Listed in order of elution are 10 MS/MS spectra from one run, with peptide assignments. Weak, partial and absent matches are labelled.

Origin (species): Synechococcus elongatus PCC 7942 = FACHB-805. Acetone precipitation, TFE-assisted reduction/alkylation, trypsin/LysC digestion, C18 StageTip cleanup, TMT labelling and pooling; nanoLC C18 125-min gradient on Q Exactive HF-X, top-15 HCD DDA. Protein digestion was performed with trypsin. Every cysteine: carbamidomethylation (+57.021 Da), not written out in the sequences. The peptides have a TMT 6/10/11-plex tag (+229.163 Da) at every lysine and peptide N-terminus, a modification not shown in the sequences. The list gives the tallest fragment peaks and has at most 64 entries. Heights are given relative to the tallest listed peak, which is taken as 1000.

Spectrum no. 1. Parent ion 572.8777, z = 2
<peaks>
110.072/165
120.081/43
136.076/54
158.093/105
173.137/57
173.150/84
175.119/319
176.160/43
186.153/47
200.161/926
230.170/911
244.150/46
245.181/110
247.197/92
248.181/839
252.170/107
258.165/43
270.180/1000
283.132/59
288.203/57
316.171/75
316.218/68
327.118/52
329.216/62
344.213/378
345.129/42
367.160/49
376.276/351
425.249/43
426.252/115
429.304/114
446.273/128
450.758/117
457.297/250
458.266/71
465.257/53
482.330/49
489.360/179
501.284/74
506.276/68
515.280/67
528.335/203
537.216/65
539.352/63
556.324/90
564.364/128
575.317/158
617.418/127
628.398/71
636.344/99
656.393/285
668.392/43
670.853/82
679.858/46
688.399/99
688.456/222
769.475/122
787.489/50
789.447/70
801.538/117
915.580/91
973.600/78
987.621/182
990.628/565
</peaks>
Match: no confident match

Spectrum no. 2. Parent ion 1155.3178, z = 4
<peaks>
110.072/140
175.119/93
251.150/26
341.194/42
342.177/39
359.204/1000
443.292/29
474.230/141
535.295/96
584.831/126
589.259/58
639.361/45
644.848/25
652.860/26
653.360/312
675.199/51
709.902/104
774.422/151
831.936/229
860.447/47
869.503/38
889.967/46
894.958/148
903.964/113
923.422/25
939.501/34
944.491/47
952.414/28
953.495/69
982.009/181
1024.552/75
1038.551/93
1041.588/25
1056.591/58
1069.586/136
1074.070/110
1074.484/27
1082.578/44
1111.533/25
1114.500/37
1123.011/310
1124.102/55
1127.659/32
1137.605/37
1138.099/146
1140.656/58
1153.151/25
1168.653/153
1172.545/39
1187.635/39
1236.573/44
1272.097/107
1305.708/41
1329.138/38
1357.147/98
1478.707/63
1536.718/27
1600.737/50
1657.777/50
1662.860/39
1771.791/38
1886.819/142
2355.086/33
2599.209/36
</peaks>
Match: GRPTVEAEVHLEDGSVGLAQVPSGASTGTFEAHELRDDDPSR 90%
Bond coverage: 22 of 41
Explained peaks: imm(H) 110.07, y1 175.12, internal HL 251.15, y3-H2O 341.19, y3-NH3 342.18, y3 359.20, b2 443.29, y4 474.23, b8++ 535.30, b9++ 584.83, y5 589.26, b10-NH3++ 644.85, b10++ 653.36, b11++ 709.90, b12++ 774.42, b13++ 831.94, b14++ 860.45, b6 869.50, b15-H2O++ 894.96, b15++ 903.96, y16++ 923.42, b16-H2O++ 944.49, b16++ 953.50, b17++ 982.01, b18++ 1038.55, a8 1041.59, b8 1069.59, b19++ 1074.07, y20++ 1074.48, y21-NH3++ 1114.50, y21++ 1123.01, b20++ 1138.10, a9 1140.66, b9 1168.65, y22++ 1172.55, b21++ 1187.64, y23++ 1236.57, y24++ 1272.10, b10 1305.71, y26++ 1357.15, y29++ 1478.71, y31++ 1600.74, b13 1662.86

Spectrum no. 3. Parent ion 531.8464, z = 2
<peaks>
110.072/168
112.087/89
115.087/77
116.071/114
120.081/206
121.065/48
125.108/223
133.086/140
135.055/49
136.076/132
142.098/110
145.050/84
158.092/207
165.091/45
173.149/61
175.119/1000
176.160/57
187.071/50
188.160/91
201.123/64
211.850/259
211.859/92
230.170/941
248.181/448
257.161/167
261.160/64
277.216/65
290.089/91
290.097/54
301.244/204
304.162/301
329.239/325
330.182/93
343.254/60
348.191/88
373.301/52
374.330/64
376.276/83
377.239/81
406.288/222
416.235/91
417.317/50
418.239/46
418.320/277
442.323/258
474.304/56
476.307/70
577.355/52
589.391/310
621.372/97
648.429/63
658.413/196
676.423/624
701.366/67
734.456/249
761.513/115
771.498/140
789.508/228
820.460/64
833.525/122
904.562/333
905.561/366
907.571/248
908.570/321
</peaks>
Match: VLFSLVR 90%
Bond coverage: 6 of 6
Explained peaks: imm(R-NH3) 112.09, imm(F) 120.08, y1-NH3 158.09, y1 175.12, whole tag 230.17, y2-NH3 257.16, a1 301.24, b1 329.24, internal LFS-H2O 330.18, internal LFS 348.19, b2 442.32, y4 474.30, b3 589.39, y5 621.37, a4 648.43, b4-H2O 658.41, b4 676.42, y6 734.46, a5 761.51, b5-H2O 771.50, b5 789.51

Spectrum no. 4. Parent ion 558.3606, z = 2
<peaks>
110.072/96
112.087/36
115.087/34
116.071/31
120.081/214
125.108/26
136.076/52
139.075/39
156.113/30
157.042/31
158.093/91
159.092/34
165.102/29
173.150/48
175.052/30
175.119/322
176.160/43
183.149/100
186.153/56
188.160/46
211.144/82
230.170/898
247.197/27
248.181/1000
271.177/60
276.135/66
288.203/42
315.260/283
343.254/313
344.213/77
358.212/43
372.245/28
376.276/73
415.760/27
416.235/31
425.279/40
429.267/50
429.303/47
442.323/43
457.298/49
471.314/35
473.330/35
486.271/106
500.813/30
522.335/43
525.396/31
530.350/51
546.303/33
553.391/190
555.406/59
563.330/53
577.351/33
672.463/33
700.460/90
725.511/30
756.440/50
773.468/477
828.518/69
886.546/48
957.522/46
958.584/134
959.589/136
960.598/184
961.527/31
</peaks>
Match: none found

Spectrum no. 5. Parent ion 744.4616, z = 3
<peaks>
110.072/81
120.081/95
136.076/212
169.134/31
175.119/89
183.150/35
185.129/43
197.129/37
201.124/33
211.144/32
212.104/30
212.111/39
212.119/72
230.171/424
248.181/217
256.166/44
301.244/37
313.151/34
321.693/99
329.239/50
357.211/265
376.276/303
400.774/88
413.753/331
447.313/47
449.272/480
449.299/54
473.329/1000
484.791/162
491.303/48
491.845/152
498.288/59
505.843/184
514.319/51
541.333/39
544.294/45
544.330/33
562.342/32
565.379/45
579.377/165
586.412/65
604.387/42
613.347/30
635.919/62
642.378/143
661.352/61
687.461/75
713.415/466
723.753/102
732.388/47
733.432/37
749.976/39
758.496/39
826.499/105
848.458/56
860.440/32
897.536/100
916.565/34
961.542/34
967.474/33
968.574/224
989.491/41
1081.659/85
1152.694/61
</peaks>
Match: no confident match
Some peaks fit a peptide that may have been co-isolated: VGGAQAIAALAYGTATIPK (3+), giving y1 376.28, y2 473.33, b4 514.32, y3 586.41, b5 642.38, y4 687.46, b6 713.42, y5 758.50, b7 826.50, b8 897.54, y7 916.57, b9 968.57, b10 1081.66, b11 1152.69

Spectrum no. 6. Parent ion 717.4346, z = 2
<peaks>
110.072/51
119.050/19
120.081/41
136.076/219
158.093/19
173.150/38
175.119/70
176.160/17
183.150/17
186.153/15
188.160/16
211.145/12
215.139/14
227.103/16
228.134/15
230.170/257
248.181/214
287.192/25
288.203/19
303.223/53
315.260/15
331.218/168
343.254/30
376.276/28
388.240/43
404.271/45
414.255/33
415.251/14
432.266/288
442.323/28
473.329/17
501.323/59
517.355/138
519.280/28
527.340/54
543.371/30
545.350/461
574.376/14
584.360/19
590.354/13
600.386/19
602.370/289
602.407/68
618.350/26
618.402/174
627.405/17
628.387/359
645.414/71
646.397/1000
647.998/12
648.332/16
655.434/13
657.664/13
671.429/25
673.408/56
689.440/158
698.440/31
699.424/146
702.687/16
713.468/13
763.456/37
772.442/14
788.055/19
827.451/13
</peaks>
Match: no confident match

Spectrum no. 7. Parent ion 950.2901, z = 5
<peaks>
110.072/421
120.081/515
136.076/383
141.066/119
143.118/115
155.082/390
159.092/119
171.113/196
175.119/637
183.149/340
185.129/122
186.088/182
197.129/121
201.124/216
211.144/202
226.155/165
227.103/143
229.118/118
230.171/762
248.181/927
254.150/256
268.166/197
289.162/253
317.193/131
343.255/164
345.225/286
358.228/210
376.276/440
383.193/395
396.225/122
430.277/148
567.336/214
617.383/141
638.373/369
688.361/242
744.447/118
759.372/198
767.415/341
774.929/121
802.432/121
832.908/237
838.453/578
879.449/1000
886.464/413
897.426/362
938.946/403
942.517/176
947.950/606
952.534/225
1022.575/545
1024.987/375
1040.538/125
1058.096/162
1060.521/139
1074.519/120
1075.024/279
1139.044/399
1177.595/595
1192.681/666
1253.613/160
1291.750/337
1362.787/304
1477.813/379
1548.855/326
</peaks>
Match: QWGSPTPGHPENFETPGVEVTTGPLGQGIANAVGLALAEAHLAAR 90%
Bond coverage: 23 of 44
Explained peaks: imm(H) 110.07, imm(F) 120.08, internal LG-CO 143.12, internal PG 155.08, imm(W) 159.09, internal LG 171.11, y1 175.12, internal PL-CO 183.15, internal IA 185.13, internal GQ 186.09, internal VT 201.12, internal PL 211.14, internal PE 227.10, internal VE 229.12, whole tag 230.17, internal PGV 254.15, internal GPL 268.17, y3 317.19, b1 358.23, internal SPTP 383.19, internal PLGQ 396.23, y4 430.28, y5 567.34, y6 638.37, b4 688.36, b12++ 759.37, y7 767.42, b13++ 832.91, y8 838.45, b6 886.46, b14++ 897.43, b15-H2O++ 938.95, b15++ 947.95, y10 1022.58, b17++ 1024.99, b8 1040.54, b18++ 1074.52, b18++ M+1 1075.02, b19++ 1139.04, b9 1177.60, y12 1192.68, y13 1291.75, y14 1362.79, y31++ 1477.81

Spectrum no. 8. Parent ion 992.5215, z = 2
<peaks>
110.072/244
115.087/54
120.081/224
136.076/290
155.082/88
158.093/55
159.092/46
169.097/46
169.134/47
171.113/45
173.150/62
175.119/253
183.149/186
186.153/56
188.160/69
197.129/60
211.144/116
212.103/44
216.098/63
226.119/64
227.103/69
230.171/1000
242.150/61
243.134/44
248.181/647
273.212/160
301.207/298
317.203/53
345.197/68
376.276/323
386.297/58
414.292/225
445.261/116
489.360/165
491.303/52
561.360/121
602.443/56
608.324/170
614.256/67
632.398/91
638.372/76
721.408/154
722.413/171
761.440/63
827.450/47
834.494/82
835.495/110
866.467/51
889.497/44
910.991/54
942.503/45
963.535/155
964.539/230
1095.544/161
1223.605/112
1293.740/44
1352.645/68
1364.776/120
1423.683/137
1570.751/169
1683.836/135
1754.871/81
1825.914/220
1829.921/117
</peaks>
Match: not identified

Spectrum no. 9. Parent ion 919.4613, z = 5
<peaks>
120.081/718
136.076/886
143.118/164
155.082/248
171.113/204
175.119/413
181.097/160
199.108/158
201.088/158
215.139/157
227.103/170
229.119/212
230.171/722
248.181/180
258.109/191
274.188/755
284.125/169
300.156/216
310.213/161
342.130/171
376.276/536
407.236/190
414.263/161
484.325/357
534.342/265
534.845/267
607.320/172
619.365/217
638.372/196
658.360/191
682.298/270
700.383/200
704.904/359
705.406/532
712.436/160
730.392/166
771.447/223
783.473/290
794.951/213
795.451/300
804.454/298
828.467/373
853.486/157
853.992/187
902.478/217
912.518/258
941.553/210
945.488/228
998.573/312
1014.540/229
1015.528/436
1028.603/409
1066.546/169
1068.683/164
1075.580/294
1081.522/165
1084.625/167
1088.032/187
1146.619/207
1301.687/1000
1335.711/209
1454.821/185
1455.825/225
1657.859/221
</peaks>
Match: DLEALGLGFM(ox)GMGVSGGEEGALNGPSLMPGGTQAAYEAVEPIVR 90%
Bond coverage: 14 of 43
Explained peaks: imm(F) 120.08, imm(Y) 136.08, y1 175.12, whole tag 230.17, internal EGA 258.11, y2 274.19, internal EAV 300.16, internal PIV 310.21, y4 484.33, b4 658.36, y6 712.44, b5 771.45, y7 783.47, b6 828.47, y8 912.52, b7 941.55, b8 998.57, y9 1075.58, y10 1146.62, y16 1657.86

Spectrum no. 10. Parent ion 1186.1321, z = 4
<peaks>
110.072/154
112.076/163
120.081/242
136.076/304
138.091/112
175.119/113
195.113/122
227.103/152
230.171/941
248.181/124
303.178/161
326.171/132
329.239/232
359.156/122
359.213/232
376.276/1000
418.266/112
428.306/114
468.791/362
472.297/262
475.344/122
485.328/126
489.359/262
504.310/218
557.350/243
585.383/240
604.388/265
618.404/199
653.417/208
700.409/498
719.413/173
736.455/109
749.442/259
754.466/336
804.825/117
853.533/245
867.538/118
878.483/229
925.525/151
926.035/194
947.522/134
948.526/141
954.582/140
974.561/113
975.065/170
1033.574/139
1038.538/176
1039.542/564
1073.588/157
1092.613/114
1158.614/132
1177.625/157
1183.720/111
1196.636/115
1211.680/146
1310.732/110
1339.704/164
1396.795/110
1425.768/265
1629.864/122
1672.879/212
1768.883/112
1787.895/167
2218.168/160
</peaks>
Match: VVGPATVTAADVDFGPEVEVINPNHYIASLSEGATLEMELK 90%
Bond coverage: 16 of 40
Explained peaks: imm(H) 110.07, imm(F) 120.08, imm(Y) 136.08, whole tag 230.17, internal PEV 326.17, b1 329.24, internal TAAD 359.16, y1 376.28, b2 428.31, b3 485.33, y2 489.36, y3 618.40, b5 653.42, b6-H2O 736.46, y4 749.44, b6 754.47, b7 853.53, y5 878.48, b8 954.58, y7 1092.61, b11 1211.68, b13 1425.77, b15 1629.86